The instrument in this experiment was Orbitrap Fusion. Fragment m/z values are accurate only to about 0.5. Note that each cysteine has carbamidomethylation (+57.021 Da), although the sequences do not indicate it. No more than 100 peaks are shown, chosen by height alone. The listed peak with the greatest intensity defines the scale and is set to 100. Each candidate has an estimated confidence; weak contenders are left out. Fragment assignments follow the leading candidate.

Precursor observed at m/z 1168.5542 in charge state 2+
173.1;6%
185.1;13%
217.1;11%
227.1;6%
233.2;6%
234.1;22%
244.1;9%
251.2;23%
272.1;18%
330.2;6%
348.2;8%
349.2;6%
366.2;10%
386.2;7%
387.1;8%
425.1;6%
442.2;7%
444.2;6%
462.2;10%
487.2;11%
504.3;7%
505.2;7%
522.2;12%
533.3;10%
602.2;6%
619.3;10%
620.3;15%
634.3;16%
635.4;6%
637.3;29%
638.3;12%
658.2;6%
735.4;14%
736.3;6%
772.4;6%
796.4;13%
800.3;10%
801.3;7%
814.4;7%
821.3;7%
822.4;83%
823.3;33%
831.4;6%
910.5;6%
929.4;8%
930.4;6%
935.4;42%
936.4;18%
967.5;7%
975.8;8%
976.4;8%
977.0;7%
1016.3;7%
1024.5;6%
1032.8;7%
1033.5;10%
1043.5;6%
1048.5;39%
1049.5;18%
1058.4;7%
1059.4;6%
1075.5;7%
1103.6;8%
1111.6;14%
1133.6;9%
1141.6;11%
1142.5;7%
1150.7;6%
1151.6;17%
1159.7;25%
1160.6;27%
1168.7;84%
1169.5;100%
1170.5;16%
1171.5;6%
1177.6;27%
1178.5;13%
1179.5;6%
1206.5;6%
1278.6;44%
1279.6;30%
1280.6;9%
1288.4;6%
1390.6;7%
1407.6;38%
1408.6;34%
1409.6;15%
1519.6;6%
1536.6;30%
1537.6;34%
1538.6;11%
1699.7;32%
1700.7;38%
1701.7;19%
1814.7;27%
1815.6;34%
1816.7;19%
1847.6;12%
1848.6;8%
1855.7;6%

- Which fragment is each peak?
  173.1 b2, 185.1 y1, 244.1 a3, 272.1 b3, 330.2 y2-H2O, 348.2 y2, 386.2 b4, 444.2 y3-H2O, 462.2 y3, 504.3 b5-H2O, 505.2 b5-NH3, 522.2 b5, 533.3 y4, 619.3 b6-H2O, 620.3 b6-NH3, 634.3 y5, 635.4 y5 13C, 637.3 b6, 638.3 b6 13C, 735.4 y6, 736.3 y6 13C, 772.4 a7, 800.3 b7, 822.4 y7, 823.3 y7 13C, 929.4 b8, 930.4 b8 13C, 935.4 y8, 936.4 y8 13C, 976.4 y16++, 1033.5 y17++, 1048.5 y9, 1049.5 y9 13C, 1058.4 b9, 1059.4 b9 13C, 1159.7 prec-H2O++, 1177.6 y10, 1178.5 y10 13C, 1278.6 y11, 1279.6 y11 13C, 1288.4 b11, 1390.6 y12-NH3, 1407.6 y12, 1408.6 y12 13C, 1519.6 y13-NH3, 1536.6 y13, 1537.6 y13 13C, 1699.7 y14, 1700.7 y14 13C, 1814.7 y15, 1815.6 y15 13C

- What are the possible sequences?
  DGVNK(+8.01)DYEETELISTTANYR(+10.01) (prob. 0.99)

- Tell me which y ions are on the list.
  y1, y2, y3, y4, y5, y6, y7, y8, y9, y10, y11, y12, y13, y14, y15, y16 and y17.